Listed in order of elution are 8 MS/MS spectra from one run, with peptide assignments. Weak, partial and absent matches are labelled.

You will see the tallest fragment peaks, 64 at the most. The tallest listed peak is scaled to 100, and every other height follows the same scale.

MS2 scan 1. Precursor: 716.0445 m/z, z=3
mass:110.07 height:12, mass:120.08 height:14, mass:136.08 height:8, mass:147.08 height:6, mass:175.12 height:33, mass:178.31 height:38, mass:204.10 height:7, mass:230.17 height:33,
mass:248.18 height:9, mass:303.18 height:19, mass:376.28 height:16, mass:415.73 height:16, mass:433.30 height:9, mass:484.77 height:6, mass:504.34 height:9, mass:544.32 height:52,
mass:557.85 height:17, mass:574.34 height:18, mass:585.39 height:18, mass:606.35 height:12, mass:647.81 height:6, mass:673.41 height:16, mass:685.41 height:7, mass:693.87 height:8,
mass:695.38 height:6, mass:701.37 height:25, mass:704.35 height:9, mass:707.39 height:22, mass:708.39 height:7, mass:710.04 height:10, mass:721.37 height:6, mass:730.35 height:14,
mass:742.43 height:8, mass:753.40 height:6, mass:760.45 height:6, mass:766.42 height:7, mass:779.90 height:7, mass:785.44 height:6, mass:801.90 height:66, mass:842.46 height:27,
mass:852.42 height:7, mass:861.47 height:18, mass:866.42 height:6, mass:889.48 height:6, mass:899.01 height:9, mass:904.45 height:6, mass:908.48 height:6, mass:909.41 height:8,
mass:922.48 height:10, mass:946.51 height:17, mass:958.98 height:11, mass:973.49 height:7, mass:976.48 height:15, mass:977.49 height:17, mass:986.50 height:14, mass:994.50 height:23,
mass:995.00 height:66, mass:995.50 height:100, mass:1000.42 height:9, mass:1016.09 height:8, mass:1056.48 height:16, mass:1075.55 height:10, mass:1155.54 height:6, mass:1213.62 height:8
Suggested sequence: (tmt)-GGVYTPGIVFGSTDIQQR plus a sodium ion in place of a proton (+21.982 Da), site not determined
Posterior probability: 0.40
Peak identities: F immonium at 120.08; Y immonium at 136.08; y1 at 175.12; tag ion at 230.17; y2 at 303.18; y4 at 544.32; b4 at 606.35; b5 at 707.39; parent-H2O+++ at 710.04; b7 at 861.47; y8-NH3 at 909.41; y9-NH3 at 1056.48; y10-NH3 at 1155.54

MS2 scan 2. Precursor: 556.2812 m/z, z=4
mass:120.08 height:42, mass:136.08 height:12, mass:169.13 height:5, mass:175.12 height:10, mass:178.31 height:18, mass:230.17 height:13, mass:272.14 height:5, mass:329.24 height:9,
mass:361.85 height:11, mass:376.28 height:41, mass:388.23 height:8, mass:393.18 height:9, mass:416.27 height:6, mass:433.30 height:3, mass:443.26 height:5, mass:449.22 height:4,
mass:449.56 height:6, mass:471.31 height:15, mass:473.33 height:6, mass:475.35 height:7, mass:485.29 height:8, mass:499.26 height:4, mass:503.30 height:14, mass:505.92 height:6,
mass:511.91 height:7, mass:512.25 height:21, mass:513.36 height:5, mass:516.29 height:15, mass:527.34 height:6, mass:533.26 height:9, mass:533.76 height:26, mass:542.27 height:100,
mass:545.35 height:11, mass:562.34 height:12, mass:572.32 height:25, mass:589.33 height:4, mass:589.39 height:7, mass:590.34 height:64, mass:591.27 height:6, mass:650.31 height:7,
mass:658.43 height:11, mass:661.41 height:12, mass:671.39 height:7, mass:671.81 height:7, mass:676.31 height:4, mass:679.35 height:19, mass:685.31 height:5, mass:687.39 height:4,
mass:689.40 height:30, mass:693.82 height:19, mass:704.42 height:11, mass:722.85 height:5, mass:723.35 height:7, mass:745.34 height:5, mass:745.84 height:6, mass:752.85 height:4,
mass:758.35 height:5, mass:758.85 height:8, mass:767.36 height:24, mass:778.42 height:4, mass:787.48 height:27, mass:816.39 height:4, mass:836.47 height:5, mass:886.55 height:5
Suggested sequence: (tmt)-VSSSVFSTDPVAVYQVNR with a calcium ion in place of two protons (+37.947 Da); the site is not settled
Posterior probability: 0.90
Peak identities: F immonium at 120.08; Y immonium at 136.08; y1 at 175.12; tag ion at 230.17; y2-NH3 at 272.14; b1 at 329.24; y3 at 388.23; b2 at 416.27; b3-H2O at 485.29; y4-NH3 at 499.26; b3 at 503.30; y4 at 516.29; a4 at 562.34; b4-H2O at 572.32; b4 at 590.34; y10-NH3++ at 591.27; y11++ at 650.31; a5 at 661.41; b5-H2O at 671.39; y5 at 679.35; y12-NH3++ at 685.31; b5 at 689.40; y12++ at 693.82; y13-H2O++ at 758.35; y13-NH3++ at 758.85; y13++ at 767.36; y6 at 778.42; b6 at 836.47

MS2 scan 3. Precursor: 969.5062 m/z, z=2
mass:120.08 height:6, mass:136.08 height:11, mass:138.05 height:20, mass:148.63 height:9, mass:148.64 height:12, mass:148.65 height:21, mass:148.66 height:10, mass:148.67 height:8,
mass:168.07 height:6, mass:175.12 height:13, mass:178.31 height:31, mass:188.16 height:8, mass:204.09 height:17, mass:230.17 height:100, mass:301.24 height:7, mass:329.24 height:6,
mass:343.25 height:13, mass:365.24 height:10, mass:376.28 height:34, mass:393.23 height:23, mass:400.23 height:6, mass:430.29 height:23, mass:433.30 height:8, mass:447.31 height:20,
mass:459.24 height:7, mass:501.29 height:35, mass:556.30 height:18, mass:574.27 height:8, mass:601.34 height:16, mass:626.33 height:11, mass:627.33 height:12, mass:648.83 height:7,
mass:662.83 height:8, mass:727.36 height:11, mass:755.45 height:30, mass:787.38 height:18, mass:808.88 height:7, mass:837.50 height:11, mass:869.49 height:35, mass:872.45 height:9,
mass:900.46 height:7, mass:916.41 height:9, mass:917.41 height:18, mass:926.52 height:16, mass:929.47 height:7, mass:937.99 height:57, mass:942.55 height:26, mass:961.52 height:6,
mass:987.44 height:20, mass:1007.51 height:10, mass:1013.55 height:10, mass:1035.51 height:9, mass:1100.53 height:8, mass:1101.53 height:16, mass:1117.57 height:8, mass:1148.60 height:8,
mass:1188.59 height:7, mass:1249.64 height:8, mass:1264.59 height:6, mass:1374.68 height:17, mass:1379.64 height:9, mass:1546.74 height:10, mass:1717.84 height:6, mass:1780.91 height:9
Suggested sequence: (tmt)-YYAC(cam)EALYNIAK(tmt) via the M+1 peak
Posterior probability: 0.35
Other contenders: (tmt)-YYAC(cam)EALYN(deam)IAK(tmt) [0.15]
Deamidation and a 13C precursor both add about 1 Da.
Peak identities (first sequence): Y immonium at 136.08; tag ion at 230.17; a1 at 365.24; y1 at 376.28; b1 at 393.23; y2-NH3 at 430.29; y2 at 447.31; b2 at 556.30; b3 at 627.33; y5 at 837.50; b5 at 916.41; b5 13C at 917.41; b6 at 987.44; b7 at 1100.53; b7 13C at 1101.53

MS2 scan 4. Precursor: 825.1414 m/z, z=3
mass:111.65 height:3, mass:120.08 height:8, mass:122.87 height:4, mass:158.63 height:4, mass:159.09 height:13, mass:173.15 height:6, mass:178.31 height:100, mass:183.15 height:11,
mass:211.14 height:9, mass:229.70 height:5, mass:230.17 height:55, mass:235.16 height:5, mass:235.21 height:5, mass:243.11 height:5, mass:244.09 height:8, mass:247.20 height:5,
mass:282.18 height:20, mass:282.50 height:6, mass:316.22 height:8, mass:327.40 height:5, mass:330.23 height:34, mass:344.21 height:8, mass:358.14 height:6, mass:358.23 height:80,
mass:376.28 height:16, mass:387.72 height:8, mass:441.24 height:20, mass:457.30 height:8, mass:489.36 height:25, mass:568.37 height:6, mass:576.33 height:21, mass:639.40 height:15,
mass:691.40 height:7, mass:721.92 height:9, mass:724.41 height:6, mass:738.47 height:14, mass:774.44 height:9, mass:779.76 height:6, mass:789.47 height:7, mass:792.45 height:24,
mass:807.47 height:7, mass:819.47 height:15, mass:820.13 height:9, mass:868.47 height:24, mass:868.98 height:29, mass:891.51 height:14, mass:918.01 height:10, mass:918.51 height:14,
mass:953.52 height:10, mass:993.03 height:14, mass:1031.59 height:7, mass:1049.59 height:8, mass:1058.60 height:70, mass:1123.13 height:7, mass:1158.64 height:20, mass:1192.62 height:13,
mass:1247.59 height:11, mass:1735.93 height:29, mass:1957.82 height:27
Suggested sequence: unassigned

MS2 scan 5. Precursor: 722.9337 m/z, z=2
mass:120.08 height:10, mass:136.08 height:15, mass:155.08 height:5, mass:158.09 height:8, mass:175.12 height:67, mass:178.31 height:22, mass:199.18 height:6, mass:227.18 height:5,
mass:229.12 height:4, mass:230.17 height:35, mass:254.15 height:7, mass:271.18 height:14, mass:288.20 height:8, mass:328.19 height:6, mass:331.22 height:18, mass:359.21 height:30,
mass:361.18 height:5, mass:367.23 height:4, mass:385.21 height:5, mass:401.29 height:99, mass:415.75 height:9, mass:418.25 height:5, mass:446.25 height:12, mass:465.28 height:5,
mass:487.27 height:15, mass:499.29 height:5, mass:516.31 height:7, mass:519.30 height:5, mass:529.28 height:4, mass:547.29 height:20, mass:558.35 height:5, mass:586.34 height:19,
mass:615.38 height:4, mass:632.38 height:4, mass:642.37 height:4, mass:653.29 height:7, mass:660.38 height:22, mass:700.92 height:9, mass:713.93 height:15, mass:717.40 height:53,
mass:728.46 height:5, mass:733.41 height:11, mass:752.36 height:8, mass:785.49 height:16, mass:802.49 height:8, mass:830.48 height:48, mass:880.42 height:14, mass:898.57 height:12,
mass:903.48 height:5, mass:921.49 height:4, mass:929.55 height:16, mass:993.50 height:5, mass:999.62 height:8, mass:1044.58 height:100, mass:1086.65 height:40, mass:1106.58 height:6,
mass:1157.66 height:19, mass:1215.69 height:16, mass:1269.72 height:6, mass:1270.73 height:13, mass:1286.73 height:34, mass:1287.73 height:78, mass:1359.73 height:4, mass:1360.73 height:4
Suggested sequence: (tmt)-ESTLGLVDLLR
Posterior probability: 0.75
Peak identities: y1-NH3 at 158.09; y1 at 175.12; LL-CO internal at 199.18; LL internal at 227.18; DL internal at 229.12; tag ion at 230.17; y2-NH3 at 271.18; y2 at 288.20; LVD internal at 328.19; a1 at 331.22; b1 at 359.21; GLVD internal at 385.21; y3 at 401.29; a2 at 418.25; b2 at 446.25; y4-NH3 at 499.29; y4 at 516.31; a3 at 519.30; b3-H2O at 529.28; b3 at 547.29; y5 at 615.38; a4 at 632.38; b4-H2O at 642.37; b4 at 660.38; parent-H2O++ at 713.93; b5 at 717.40; y6 at 728.46; y7 at 785.49; a6 at 802.49; b6 at 830.48; y8 at 898.57; b7 at 929.55; y9 at 999.62; b8 at 1044.58; y10 at 1086.65; b9 at 1157.66

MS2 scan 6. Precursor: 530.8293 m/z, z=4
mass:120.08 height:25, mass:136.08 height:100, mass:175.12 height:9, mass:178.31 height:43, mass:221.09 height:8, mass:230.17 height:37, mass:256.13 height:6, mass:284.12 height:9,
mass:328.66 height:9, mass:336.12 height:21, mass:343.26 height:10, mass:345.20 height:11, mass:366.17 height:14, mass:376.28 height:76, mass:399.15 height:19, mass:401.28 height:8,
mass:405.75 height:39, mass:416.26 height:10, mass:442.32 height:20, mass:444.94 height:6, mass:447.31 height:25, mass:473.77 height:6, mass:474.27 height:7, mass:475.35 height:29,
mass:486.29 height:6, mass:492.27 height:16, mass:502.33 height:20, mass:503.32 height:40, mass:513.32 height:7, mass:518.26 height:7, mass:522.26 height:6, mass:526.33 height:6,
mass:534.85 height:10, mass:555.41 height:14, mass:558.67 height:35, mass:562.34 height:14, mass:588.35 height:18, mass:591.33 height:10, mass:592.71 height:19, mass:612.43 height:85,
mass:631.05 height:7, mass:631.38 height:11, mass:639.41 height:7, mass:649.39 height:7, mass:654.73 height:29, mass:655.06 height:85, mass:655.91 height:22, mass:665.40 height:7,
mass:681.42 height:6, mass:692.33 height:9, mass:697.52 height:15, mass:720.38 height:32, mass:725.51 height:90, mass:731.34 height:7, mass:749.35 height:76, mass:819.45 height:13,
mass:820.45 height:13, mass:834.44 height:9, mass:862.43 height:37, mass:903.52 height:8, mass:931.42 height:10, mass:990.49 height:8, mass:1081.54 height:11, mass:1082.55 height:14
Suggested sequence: (tmt)-DGK(tmt)PVLIELIDAK(tmt) with a sodium ion in place of a proton (+21.982 Da); the site is not settled
Posterior probability: 0.90
Peak identities: tag ion at 230.17; b1 at 345.20; y1 at 376.28; y5++ at 405.75; y2 at 447.31; parent-H2O++++ at 526.33; b6++ at 534.85; y12+++ at 592.71; b8++ at 655.91; y10++ at 681.42

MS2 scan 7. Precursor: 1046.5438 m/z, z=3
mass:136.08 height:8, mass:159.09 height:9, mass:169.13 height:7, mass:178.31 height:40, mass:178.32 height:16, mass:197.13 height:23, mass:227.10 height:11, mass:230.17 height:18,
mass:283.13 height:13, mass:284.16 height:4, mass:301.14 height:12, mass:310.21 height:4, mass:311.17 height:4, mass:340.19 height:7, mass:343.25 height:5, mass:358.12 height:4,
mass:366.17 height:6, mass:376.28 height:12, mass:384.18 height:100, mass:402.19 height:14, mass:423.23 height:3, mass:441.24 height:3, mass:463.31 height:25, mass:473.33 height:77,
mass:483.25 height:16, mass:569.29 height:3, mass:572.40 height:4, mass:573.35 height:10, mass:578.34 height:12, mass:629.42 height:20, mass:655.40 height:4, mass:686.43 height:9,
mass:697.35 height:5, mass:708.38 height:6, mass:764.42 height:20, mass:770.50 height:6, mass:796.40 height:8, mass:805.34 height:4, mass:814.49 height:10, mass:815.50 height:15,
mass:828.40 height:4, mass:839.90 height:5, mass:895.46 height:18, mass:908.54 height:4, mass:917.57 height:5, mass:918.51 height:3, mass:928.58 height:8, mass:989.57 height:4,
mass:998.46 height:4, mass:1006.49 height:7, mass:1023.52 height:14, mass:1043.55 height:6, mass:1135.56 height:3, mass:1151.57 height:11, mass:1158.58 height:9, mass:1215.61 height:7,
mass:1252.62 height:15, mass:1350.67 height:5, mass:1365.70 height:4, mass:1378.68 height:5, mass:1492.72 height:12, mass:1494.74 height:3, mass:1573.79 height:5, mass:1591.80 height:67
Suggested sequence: (tmt)-ITEIQNDDGYNWGYNPVLWGVPK(tmt) via the M+1 peak
Posterior probability: 0.95
Other contenders: (tmt)-ITEIQNDDGYNWGYN(deam)PVLWGVPK(tmt) [0.05]
Deamidation and a 13C precursor both add about 1 Da.
Backbone bonds with an ion: 15 of 22
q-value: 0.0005
Peak identities (first sequence): Y immonium at 136.08; W immonium at 159.09; tag ion at 230.17; PVL internal at 310.21; NPV internal at 311.17; b1 at 343.25; y1 at 376.28; y2 at 473.33; y3 at 572.40; b3 at 573.35; y4 at 629.42; b4 at 686.43; b5 at 814.49; y5 at 815.50; y6 at 928.58; b7 at 1043.55; b8 at 1158.58; b9 at 1215.61; a10 at 1350.67; b10 at 1378.68; b11 at 1492.72

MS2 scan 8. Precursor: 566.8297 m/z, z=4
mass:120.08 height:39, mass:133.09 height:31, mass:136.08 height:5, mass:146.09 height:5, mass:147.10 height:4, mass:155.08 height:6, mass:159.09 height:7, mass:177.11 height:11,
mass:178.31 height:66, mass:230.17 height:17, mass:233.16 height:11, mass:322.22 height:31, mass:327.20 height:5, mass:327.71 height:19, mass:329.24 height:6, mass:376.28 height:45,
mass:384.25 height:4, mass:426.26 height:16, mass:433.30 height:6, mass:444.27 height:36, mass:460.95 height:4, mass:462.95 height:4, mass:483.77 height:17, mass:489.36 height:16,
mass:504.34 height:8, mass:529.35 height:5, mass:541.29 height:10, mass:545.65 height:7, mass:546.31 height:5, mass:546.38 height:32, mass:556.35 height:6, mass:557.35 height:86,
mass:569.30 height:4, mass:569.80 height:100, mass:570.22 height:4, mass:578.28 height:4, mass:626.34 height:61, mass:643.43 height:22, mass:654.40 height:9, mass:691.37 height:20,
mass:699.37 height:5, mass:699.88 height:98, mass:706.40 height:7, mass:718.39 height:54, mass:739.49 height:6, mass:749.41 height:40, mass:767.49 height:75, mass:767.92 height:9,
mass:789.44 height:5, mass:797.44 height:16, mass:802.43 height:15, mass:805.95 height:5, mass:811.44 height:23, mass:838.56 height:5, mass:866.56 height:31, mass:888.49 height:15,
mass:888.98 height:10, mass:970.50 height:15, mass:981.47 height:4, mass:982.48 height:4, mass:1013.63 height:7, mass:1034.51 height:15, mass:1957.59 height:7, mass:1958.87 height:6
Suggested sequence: (tmt)-VDIPLVFIGDDVSPGLK(tmt) with a sodium ion in place of a proton (+21.982 Da) (unlocalised)
Posterior probability: 0.90
Peak identities: F immonium at 120.08; PG internal at 155.08; tag ion at 230.17; y4++ at 322.22; b1 at 329.24; y1 at 376.28; b2 at 444.27; y7++ at 483.77; y2 at 489.36; a3 at 529.35; y8++ at 541.29; y3 at 546.38; b3 at 557.35; y9++ at 569.80; y10++ at 626.34; y4 at 643.43; b4 at 654.40; y11-NH3++ at 691.37; y11++ at 699.88; a5 at 739.49; y12++ at 749.41; b5 at 767.49; y13-NH3++ at 797.44; y13++ at 805.95; a6 at 838.56; b6 at 866.56; b7 at 1013.63

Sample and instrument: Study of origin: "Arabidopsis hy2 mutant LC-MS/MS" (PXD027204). Organism(s): Arabidopsis thaliana. Experimental condition: strain: Col-4; material: seedlings; genotype: wild type; medium: half-strength Murashige and Skoog, 1% sucrose, agar; fraction: 5. Proteins were proteolysed with trypsin. The spectra come from Orbitrap Fusion Lumos, and fragmentation was by HCD.